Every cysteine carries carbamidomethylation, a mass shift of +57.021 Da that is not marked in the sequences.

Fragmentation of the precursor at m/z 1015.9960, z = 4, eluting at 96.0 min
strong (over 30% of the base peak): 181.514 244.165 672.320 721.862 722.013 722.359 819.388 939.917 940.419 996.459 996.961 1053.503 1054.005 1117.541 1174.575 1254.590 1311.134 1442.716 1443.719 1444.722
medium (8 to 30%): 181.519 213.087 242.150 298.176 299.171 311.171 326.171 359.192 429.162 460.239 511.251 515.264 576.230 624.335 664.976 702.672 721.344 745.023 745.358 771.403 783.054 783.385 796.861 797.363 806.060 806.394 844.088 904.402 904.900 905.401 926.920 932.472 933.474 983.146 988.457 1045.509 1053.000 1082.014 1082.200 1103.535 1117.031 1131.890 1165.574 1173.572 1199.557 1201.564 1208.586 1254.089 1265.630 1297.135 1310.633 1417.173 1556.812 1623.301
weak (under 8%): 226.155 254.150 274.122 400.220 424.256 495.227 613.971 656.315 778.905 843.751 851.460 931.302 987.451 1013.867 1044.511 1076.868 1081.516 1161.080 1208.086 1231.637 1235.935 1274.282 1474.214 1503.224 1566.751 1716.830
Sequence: GCEAHSDGDVLLHTVTDAILGALCLPDIGQLFPDTDPK
Posterior probability: 90%
Runners-up: n/a
Modifications: only the fixed ones
Molecular formula: C176H278N46O60S2
Monoisotopic mass: 4059.9558 Da
Share of listed intensity explained: 48%
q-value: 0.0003
From protein: 2-C-methyl-D-erythritol 2,4-cyclodiphosphate synthase (CHLRE_12g503550v5, A8IJL3)
Species: Chlamydomonas reinhardtii
Measured neutral mass: 4059.955 Da
Stretches of unproven order: G1-D17, C24-L25, P26-Q30, P33-D34, P37-K38
Peaks accounted for:
* 672.320 = y6
* 996.961 = b19^2 13C
* 1444.722 = y13 13C2
* 1443.719 = y13 13C
* 244.165 = y2
* 940.419 = b18^2 13C
* 1442.716 = y13
* 996.459 = b19^2
* 722.359 = y13^2 13C
* 819.388 = y7
* 721.862 = y13^2
* 939.917 = b18^2
* 905.401 = b17^2 13C2
* 429.162 = internal-PDTD
* 721.344 = b21^3
* 326.171 = internal-LPD
* 1082.014 = b21^2 13C
* 1117.031 = b22^2
* 904.900 = b17^2 13C
* 511.251 = internal-PDIGQ
* 624.335 = internal-PDIGQL
* 299.171 = internal-IGQ
* 359.192 = y3
* 932.472 = y8
* 460.239 = y4
* 242.150 = internal-LGA
* 1053.000 = b20^2
* 1173.572 = b23^2
* 904.402 = b17^2
* 745.023 = b22^3
* 1081.516 = b21^2
* 226.155 = y2-H2O
* 987.451 = b19-H2O^2

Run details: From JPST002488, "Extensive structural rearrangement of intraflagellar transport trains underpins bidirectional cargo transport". Material from Chlamydomonas reinhardtii was analysed. Sample conditions: strain: CC-4422 (dhc1b-3, mt+); genotype: dhc1b-3 temperature-sensitive dynein-2 heavy chain mutant; material: cilia; treatment: 34 °C for 10 hours, in situ DSSO cross-linking; medium: Tris-acetate-phosphate (TAP); extract: DSSO cross-linked peptides, size exclusion chromatography fraction; fraction: SEC B2. Enzymatic digestion was performed using trypsin. Source instrument: Orbitrap Eclipse.